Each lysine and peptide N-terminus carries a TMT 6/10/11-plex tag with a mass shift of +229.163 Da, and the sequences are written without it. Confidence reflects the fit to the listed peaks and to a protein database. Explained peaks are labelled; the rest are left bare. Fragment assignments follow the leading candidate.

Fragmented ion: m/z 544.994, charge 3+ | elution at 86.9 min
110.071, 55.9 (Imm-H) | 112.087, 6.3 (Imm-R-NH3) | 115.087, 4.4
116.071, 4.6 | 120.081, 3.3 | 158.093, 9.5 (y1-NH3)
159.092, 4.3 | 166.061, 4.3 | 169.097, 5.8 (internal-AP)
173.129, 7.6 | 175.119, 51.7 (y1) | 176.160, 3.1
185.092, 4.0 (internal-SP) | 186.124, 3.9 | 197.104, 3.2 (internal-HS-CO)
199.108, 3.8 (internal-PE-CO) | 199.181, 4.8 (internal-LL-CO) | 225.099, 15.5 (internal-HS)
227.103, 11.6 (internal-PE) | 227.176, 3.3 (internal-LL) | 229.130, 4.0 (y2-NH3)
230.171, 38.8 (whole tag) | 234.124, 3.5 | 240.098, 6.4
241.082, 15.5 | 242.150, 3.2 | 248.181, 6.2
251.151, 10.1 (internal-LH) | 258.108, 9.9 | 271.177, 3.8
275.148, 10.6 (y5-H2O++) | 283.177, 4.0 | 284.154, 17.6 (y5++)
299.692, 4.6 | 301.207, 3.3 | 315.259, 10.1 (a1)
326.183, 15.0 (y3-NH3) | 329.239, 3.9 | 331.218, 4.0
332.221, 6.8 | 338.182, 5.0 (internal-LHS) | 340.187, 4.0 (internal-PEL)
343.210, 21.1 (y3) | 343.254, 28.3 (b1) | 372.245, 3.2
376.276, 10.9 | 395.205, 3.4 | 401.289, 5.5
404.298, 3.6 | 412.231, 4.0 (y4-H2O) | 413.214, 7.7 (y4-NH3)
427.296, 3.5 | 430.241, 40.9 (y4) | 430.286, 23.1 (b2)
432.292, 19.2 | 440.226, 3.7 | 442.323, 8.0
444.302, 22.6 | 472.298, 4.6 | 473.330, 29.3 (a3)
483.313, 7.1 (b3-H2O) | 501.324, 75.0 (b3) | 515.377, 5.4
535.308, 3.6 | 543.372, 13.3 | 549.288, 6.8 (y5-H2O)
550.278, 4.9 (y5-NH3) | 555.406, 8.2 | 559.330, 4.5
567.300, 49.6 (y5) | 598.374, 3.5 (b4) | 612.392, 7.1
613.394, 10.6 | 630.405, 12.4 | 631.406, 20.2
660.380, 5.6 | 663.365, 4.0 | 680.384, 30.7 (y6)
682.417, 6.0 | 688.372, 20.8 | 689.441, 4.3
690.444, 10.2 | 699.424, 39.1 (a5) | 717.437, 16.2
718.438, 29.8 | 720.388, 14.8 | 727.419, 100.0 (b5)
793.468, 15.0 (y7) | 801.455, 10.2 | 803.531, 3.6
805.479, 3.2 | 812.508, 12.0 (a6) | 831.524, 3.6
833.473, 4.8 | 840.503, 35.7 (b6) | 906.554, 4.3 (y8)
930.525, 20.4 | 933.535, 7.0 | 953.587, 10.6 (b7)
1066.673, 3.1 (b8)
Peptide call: ISAPELLLHSPAR - 0.99
Modified residues: only the fixed ones
Calculated monoisotopic mass: 1631.9562 Da
Intensity explained: 65%
Backbone bonds with an ion: 11 of 12
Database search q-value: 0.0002
Precursor neutral mass: 1631.960 Da
Order taken from the database: P11-A12

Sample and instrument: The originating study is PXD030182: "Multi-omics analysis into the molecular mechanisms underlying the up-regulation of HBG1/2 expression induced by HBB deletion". The biological source of the sample is Homo sapiens. The proteins were cleaved with trypsin. Fragmentation by HCD; spectra measured on LTQ Orbitrap.